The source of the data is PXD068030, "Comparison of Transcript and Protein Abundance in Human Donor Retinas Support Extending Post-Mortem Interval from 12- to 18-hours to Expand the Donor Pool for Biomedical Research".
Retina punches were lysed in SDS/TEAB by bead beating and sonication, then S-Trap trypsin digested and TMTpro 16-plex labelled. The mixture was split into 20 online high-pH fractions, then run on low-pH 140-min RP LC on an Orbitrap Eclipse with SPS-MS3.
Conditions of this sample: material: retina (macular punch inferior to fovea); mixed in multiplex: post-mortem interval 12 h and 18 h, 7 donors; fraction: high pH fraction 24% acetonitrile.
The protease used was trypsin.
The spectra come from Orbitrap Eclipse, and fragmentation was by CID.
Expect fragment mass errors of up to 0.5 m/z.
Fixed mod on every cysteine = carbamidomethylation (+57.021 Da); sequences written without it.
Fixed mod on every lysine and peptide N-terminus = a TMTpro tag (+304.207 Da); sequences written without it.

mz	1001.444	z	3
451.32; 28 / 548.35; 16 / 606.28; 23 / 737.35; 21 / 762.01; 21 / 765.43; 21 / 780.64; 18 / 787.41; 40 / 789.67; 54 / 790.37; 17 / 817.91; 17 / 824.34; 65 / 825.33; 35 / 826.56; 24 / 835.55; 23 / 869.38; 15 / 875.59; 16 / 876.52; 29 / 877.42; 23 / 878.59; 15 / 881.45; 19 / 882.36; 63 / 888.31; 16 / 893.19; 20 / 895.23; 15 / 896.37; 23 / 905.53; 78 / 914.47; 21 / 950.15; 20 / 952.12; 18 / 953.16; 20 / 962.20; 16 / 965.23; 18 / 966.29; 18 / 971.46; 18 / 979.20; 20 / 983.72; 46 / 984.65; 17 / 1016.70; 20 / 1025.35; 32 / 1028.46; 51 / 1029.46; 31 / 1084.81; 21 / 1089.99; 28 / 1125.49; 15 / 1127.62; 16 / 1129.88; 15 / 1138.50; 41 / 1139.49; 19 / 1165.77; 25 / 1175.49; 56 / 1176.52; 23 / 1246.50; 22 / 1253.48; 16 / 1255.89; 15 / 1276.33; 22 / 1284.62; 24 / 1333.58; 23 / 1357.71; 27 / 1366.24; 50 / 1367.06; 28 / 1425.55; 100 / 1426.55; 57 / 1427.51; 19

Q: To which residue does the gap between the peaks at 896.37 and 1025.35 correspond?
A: Subtraction gives 128.98, which matches the residue mass of glutamate (E) (129.04).

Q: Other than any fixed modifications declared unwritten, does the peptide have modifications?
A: No, none.

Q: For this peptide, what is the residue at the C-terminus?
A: That is arginine (R).

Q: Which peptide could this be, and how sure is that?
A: DSEEMEIDGDPFSAFGFSMNGYPR
Estimated probability: 99%

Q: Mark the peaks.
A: {"606.28": "y5", "737.35": "y6", "765.43": "b4", "789.67": "y14++", "824.34": "y7", "825.33": "y7 isotope", "835.55": "b12++", "875.59": "y16++", "896.37": "b5", "905.53": "b14-H2O++", "914.47": "b14++", "971.46": "y8", "1016.70": "b16++", "1025.35": "b6", "1028.46": "y9", "1029.46": "y9 isotope", "1089.99": "b17++", "1138.50": "b7", "1139.49": "b7 isotope", "1175.49": "y10", "1176.52": "y10 isotope", "1246.50": "y11", "1253.48": "b8", "1284.62": "b21++", "1333.58": "y12", "1366.24": "b22++", "1425.55": "b10", "1426.55": "b10 isotope"}

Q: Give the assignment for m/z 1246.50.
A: Ion y11 is the peak at m/z 1246.50: the last 11 residues (AFGFSMNGYPR), charge 1+.

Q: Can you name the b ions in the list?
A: b4, b5, b6, b7, b8, b10, b12, b14, b16, b17, b21 and b22.

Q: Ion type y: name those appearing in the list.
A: y5, y6, y7, y8, y9, y10, y11, y12, y14 and y16.

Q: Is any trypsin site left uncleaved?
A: The peptide contains none.